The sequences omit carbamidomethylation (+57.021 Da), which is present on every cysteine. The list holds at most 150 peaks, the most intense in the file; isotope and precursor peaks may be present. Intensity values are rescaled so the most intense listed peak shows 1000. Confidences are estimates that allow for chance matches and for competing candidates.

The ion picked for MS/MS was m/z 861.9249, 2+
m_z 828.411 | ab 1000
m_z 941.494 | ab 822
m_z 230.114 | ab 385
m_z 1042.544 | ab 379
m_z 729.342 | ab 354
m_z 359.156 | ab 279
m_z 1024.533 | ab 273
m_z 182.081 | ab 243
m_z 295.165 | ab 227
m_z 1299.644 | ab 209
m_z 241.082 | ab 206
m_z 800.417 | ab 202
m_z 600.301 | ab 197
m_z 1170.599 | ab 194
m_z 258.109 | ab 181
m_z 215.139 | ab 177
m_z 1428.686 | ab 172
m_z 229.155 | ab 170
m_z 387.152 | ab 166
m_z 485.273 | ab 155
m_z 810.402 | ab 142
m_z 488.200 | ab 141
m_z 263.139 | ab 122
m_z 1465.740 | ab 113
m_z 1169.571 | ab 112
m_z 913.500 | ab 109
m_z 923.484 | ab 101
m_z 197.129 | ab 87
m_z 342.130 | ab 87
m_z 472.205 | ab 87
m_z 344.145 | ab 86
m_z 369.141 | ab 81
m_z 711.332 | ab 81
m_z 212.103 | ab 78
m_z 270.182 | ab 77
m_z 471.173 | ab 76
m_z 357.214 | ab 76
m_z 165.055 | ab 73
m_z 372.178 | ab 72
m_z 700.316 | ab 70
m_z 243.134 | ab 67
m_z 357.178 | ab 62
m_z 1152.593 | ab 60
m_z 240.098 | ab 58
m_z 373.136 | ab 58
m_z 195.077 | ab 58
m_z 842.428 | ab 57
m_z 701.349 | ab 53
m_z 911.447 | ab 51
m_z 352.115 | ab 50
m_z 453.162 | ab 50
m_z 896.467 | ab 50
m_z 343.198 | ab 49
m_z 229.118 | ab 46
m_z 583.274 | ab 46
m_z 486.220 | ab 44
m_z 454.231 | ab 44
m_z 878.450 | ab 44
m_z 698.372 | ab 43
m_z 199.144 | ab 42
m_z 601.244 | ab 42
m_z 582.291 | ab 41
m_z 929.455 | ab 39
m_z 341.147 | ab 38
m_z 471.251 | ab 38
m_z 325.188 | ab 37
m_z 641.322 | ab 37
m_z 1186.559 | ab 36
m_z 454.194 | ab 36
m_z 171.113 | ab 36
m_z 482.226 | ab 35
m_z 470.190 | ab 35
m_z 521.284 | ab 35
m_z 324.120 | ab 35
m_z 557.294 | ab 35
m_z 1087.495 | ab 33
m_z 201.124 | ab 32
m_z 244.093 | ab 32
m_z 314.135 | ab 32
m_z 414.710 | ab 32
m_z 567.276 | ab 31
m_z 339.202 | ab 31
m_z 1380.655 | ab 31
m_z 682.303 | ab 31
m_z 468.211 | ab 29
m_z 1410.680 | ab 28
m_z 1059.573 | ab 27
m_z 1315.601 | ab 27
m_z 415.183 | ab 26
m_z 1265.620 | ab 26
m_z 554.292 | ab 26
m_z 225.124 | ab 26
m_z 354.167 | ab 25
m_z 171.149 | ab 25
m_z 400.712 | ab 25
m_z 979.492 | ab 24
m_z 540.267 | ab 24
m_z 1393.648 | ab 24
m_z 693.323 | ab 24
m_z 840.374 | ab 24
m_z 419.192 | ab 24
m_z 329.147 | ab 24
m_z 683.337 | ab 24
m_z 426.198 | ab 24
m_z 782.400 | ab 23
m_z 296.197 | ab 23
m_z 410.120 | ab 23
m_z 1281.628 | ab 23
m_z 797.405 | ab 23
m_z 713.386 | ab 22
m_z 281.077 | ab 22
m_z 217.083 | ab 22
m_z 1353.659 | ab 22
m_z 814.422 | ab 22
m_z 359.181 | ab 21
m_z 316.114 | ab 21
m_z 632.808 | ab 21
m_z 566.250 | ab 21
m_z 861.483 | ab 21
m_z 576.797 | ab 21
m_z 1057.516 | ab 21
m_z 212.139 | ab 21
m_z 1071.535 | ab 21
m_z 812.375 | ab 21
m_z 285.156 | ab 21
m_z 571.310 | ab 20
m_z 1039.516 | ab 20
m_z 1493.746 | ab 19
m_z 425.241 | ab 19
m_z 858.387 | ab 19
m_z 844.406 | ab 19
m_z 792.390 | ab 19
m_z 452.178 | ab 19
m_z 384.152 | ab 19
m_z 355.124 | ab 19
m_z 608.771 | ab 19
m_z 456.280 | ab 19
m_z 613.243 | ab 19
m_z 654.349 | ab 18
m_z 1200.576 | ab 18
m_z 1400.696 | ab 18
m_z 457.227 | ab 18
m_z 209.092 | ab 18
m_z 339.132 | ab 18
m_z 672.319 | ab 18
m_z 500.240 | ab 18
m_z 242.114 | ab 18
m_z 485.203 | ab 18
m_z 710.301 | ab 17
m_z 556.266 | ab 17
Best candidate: KDLGADEVITQEELY, 99%
Theoretical neutral mass: 1721.8360 Da
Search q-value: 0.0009
Protein match: Enoyl-[acyl-carrier-protein] reductase, mitochondrial (W09H1.5, O45903)
Location: 204-218
Measured neutral mass: 1721.835 Da
Stretches of unproven order: K1-L3, G4-A5
Ion assignments: 171.113 int(LG); 182.081 y1; 197.129 int(IT-H2O); 201.124 int(DL-CO); 212.103 int(TQ-H2O); 215.139 int(IT); 225.124 int(EL-H2O); 229.118 int(DL); 230.114 int(TQ); 240.098 int(QE-H2O); 243.134 int(EL); 244.093 int(GAD); 258.109 int(QE); 295.165 y2; 316.114 int(ADE); 325.188 int(ITQ-H2O); 339.202 b3-H2O; 341.147 int(TQE-H2O); 343.198 int(ITQ); 344.145 int(DEV); 354.167 int(EEL-H2O); 357.178 int(DLGA); 357.214 b3; 359.156 int(TQE); 369.141 int(QEE-H2O); 372.178 int(EEL); 373.136 int(GADE); 387.152 int(QEE); 414.710 b8++; 415.183 int(ADEV); 457.227 int(DEVI); 471.251 b9++; 485.273 b5; 488.200 int(TQEE); 576.797 b11-H2O++; 582.291 b6-H2O; 583.274 b6-NH3; 600.301 b6; 641.322 b12-H2O++; 701.349 a7; 711.332 b7-H2O; 729.342 b7; 800.417 a8; 810.402 b8-H2O; 828.411 b8; 913.500 a9; 923.484 b9-H2O; 941.494 b9; 1024.533 b10-H2O; 1042.544 b10; 1152.593 b11-H2O; 1170.599 b11; 1281.628 b12-H2O; 1299.644 b12; 1400.696 a13; 1410.680 b13-H2O; 1428.686 b13

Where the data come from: Sampled organism(s): Caenorhabditis elegans. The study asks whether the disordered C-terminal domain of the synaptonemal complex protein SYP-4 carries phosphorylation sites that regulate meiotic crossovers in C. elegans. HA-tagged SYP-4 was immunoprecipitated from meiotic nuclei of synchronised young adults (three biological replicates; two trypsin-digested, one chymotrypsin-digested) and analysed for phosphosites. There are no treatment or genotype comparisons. Sample details: strain: syp-4::ha(ie29); gfp::cosa-1(meIs8); genotype: HA-tagged SYP-4, GFP-tagged COSA-1; material: meiotic nuclei from germline; time: young adult (48 hours after L1); medium: peptone-enriched nematode growth medium with E. coli OP50; treatment: bait: anti-HA antibody (SYP-4::HA); extract: anti-HA immunoprecipitation, in-gel digestion. Digestion was done with chymotrypsin.